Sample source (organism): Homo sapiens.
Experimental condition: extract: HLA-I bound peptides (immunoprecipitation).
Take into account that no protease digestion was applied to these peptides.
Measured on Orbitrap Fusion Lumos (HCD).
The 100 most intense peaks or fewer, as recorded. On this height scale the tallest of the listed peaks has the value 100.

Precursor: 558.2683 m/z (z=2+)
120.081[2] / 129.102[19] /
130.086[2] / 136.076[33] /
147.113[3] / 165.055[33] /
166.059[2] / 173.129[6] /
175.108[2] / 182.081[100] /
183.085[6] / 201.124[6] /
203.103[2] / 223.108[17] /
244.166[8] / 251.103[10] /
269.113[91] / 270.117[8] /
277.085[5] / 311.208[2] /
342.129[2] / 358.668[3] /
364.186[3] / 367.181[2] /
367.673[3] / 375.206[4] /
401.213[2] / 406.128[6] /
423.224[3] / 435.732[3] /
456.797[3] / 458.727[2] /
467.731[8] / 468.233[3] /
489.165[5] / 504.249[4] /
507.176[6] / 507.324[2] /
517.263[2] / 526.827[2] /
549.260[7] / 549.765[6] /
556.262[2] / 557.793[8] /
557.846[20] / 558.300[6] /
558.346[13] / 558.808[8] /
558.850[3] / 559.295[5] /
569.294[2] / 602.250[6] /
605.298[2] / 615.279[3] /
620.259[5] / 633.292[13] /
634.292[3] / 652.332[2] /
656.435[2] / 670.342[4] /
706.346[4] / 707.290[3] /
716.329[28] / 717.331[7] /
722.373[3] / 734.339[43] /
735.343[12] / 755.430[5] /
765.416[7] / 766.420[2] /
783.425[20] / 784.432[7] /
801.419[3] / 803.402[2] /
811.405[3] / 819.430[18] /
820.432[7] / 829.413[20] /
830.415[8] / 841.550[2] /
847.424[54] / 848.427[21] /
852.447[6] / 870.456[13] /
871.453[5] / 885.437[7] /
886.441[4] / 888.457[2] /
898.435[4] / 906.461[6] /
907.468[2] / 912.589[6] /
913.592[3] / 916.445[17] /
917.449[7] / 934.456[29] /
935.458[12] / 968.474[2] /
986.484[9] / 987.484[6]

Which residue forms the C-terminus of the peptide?
Tyrosine (Y).

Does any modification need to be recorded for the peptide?
Yes, report oxidation on M3.

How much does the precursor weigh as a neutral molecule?
Result 1114.522 Da; calc: (m/z − 1.00728) × 2.

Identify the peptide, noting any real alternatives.
KVM[+15.9949]EETLSY
Probability: 0.99

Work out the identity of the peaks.
136.076,imm Y
173.129,internal-LS-28
182.081,y1
183.085,y1 M+1
201.124,internal-LS
251.103,y2-18
269.113,y2
270.117,y2 M+1
277.085,internal-M[+15.9949]E
311.208,b3-64
358.668,b6-18^2+
364.186,y3-18
367.673,b6^2+
375.206,b3
406.128,internal-M[+15.9949]EE
458.727,b8-18^2+
467.731,b8^2+
468.233,b8^2+ M+1
504.249,b4
507.176,internal-M[+15.9949]EET
549.260,p-18^2+
549.765,p-18^2+ M+1
569.294,b5-64
605.298,a5
615.279,b5-18
633.292,b5
634.292,b5 M+1
670.342,b6-64
706.346,a6
716.329,b6-18
717.331,b6-18 M+1
734.339,b6
735.343,b6 M+1
783.425,b7-64
784.432,b7-64 M+1
819.430,a7
820.432,a7 M+1
829.413,b7-18
830.415,b7-18 M+1
847.424,b7
848.427,b7 M+1
870.456,b8-64
871.453,b8-64 M+1
906.461,a8
907.468,a8 M+1
916.445,b8-18
917.449,b8-18 M+1
934.456,b8
935.458,b8 M+1
Likely interfering peptide: KTYGEIFEK (2+), giving y1 147.113, y3 423.224, y6 722.373, y7 885.437, b8 968.474, y8 986.484